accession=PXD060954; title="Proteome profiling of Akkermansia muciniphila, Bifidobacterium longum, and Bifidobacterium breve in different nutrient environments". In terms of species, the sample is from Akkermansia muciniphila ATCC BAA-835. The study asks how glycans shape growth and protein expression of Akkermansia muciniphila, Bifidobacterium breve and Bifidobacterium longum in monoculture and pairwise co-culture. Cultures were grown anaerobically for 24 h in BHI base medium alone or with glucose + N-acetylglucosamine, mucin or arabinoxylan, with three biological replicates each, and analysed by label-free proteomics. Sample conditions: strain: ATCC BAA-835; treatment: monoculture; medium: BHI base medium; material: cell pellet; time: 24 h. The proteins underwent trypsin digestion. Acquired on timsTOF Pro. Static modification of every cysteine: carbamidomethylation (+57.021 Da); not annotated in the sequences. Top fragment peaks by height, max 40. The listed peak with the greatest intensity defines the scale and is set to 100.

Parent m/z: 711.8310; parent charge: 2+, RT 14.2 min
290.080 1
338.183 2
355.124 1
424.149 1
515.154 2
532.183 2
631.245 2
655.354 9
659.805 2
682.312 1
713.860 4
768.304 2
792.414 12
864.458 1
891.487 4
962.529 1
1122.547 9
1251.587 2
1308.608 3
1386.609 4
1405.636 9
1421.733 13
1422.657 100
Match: NGECAVHGFLYR, almost certain, 99%
Formula: C62H91N19O18S | Calculated mass: 1421.6510 Da | Precursor error: -2.5 ppm | Matched intensity: 80% | Taxon: Akkermansia muciniphila
Explained peaks: 1422.657 [parent] | 792.414 [y_6] | 1122.547 [y_9] | 655.354 [y_5] | 891.487 [y_7] | 1308.608 [y_11] | 768.304 [b_7] | 532.183 [b_5] | 515.154 [b_5-NH3] | 1251.587 [y_10] | 338.183 [y_2] | 631.245 [b_6] | 962.529 [y_8]